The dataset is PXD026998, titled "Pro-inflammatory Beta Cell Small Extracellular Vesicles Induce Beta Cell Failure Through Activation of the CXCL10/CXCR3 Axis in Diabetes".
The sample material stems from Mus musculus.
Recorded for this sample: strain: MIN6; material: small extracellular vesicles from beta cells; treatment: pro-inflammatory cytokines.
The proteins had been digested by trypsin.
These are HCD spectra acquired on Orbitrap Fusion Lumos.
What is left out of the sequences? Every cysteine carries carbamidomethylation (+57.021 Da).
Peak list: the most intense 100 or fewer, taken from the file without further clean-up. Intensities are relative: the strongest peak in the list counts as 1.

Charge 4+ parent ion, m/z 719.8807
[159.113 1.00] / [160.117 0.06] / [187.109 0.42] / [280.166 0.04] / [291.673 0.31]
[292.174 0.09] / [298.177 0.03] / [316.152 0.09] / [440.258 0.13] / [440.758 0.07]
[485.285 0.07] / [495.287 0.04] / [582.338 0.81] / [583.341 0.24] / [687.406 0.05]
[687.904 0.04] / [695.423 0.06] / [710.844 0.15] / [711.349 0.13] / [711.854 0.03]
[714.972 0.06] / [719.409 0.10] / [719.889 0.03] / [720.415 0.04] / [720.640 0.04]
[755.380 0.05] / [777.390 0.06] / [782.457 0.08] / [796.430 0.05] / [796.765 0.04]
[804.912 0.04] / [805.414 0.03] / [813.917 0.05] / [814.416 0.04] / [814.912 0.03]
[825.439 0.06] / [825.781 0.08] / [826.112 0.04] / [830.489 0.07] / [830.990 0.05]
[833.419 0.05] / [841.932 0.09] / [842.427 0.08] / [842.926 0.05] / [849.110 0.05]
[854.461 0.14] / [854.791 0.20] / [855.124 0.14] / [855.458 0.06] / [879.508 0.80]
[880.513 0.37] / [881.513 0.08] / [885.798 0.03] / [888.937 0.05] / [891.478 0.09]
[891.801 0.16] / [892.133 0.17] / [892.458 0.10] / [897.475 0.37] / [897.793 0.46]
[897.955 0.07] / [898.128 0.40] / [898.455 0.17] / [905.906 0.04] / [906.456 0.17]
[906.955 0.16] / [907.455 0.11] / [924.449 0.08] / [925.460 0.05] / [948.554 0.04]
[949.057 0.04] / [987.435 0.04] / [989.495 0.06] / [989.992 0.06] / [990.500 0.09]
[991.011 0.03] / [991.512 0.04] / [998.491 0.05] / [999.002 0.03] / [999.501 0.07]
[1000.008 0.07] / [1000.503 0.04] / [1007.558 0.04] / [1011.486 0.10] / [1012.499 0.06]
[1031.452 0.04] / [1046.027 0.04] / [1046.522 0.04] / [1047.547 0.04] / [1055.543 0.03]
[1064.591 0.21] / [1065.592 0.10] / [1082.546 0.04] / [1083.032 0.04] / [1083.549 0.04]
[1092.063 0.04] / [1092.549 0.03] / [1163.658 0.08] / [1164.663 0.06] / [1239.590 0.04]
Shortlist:
  SVESSSGEAFHVGKTPIVGQPSIPGGPVR: 0.99
PTMs: none
Precursor error: +3.8 ppm
Share of listed intensity explained: 63%
Bonds covered: 15 of 28
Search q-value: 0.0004
Taxon: Bos taurus
Order taken from the database: S1-V2, S6-F10, H11-V12, G13-T15, P16-I17, G25-R29
Peak annotations: 485.285 is y5, 582.338 is y6, 291.673 is y6(2+), 695.423 is y7, 782.457 is y8, 879.508 is y9, 440.258 is y9(2+), 1007.558 is y10, 1064.591 is y11, 1163.658 is y12, 687.406 is y14(2+), 830.489 is y17(2+), 948.554 is y19(2+), 796.430 is y24(3+), 825.439 is y25(3+), 854.461 is y26(3+), 897.475 is y27(3+), 187.109 is b2, 316.152 is b3, 999.501 is b20(2+), 495.287 is y10-H2O(2+), 897.955 is b18-H2O(2+), 990.500 is b20-H2O(2+), 1082.546 is b22-H2O(2+), 1083.032 is b22-NH3(2+), 159.113 is a2, 280.166 is internal PSI-H2O, 298.177 is internal PSI, 160.117 is a2 isotope, 292.174 is y6(2+) isotope, 440.758 is y9(2+) isotope, 583.341 is y6 isotope, 687.904 is y14(2+) isotope, 796.765 is y24(3+) isotope, 825.781 is y25(3+) isotope, 826.112 is y25(3+) 2nd isotope, 830.990 is y17(2+) isotope, 854.791 is y26(3+) isotope, 855.124 is y26(3+) 2nd isotope, 855.458 is y26(3+) 3rd isotope, 880.513 is y9 isotope, 881.513 is y9 2nd isotope, 949.057 is y19(2+) isotope, 1000.008 is b20(2+) isotope, 1000.503 is b20(2+) 2nd isotope, 1065.592 is y11 isotope, 1164.663 is y12 isotope